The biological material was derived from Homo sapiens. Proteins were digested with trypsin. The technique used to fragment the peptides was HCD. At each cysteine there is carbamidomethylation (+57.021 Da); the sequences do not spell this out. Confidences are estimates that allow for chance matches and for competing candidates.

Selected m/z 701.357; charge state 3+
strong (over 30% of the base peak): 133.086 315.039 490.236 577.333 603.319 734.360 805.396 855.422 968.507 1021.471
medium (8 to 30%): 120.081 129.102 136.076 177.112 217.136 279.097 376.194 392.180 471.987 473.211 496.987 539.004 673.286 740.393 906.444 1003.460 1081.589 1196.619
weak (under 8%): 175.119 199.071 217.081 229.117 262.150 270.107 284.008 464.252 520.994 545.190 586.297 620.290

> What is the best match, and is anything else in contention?
1. KTYAIYDLLDTAMINNSR (0.99)

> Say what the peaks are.
136.076 = Imm-Y, 175.119 = y1, 199.071 = internal DT-H2O, 217.081 = internal DT, 229.117 = internal DL, 262.150 = y2, 279.097 = internal YD, 376.194 = y3, 392.180 = internal IYD, 464.252 = b4, 473.211 = y4-NH3, 490.236 = y4, 577.333 = b5, 586.297 = y5-NH3, 603.319 = y5, 734.360 = y6, 740.393 = b6, 805.396 = y7, 855.422 = b7, 906.444 = y8, 968.507 = b8, 1003.460 = y9-H2O, 1021.471 = y9, 1081.589 = b9, 1196.619 = b10

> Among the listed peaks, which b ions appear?
b4, b5, b6, b7, b8, b9 and b10.

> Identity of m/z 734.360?
That peak, m/z 734.360, is y6: the last 6 residues (MINNSR), charge 1+.